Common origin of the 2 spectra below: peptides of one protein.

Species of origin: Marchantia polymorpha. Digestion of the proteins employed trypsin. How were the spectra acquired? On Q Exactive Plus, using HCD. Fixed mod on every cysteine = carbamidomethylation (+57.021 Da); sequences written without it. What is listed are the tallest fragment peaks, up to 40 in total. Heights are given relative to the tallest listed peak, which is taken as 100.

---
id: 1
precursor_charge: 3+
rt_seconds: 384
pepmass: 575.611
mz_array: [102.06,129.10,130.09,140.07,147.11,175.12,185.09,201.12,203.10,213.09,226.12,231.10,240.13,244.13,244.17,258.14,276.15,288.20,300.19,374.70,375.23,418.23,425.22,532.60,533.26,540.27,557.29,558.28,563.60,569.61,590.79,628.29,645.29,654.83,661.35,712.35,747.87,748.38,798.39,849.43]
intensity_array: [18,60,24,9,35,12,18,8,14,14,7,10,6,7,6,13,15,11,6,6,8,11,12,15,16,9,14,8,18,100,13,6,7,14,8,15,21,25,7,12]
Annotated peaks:
m/z 147.11: y1 +K
m/z 276.15: y2 +E
m/z 418.23: y4 +AA
m/z 533.26: y5 +D
m/z 661.35: y6 +K
m/z 748.38: y7 +S
m/z 374.70: y7 2+
m/z 849.43: y8 +T
m/z 425.22: y8 2+
m/z 540.27: y10 2+ +TE
m/z 590.79: y11 2+ +T
m/z 654.83: y12 2+ +K
m/z 712.35: y13 2+ +D
m/z 747.87: y14 2+ +A
m/z 798.39: y15 2+ +T
m/z 532.60: y15 3+
m/z 231.10: b2 +ET
m/z 129.10: y1-H2O
m/z 130.09: y1-NH3
m/z 258.14: y2-H2O
m/z 213.09: b2-H2O
m/z 628.29: b6-H2O
m/z 645.29: b12-H2O 2+
m/z 102.06: a1
m/z 203.10: a2
m/z 569.61: parent-H2O 3+
m/z 244.13: DK internal
Potential peptides:
1. ETADKTTETSKDAAEK, probability 0.99

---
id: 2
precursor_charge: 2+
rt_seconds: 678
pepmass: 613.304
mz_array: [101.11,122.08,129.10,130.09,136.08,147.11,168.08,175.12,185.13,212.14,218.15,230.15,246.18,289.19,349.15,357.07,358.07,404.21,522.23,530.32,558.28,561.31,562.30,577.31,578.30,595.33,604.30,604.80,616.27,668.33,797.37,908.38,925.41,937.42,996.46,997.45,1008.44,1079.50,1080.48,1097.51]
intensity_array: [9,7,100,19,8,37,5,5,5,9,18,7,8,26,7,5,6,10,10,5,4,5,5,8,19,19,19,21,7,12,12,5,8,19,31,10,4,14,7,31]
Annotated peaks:
m/z 147.11: y1 +K
m/z 218.15: y2 +A
m/z 289.19: y3 +A
m/z 404.21: y4 +D
m/z 668.33: y6 +TY
m/z 797.37: y7 +E
m/z 925.41: y8 +Q
m/z 996.46: y9 +A
m/z 1097.51: y10 +T
m/z 230.15: b2 +KT
m/z 558.28: b5 +AQE
m/z 937.42: b8 +TYD
m/z 1079.50: b10 +AA
m/z 129.10: y1-H2O
m/z 130.09: y1-NH3
m/z 908.38: y8-NH3
m/z 1080.48: y10-NH3
m/z 212.14: b2-H2O
m/z 101.11: a1
m/z 604.30: parent-H2O 2+
m/z 604.80: parent-NH3 2+
m/z 136.08: imm(Y)
Potential peptides:
1. KTAQETYDAAK, probability 0.90

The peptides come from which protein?
Uncharacterized protein (Mp_5g23710, A0AAF6BLK4).

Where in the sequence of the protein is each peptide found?
ETADKTTETSKDAAEK (104-119), KTAQETYDAAK (253-263).

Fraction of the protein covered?
Coverage: 27 of 319 residues, 8%.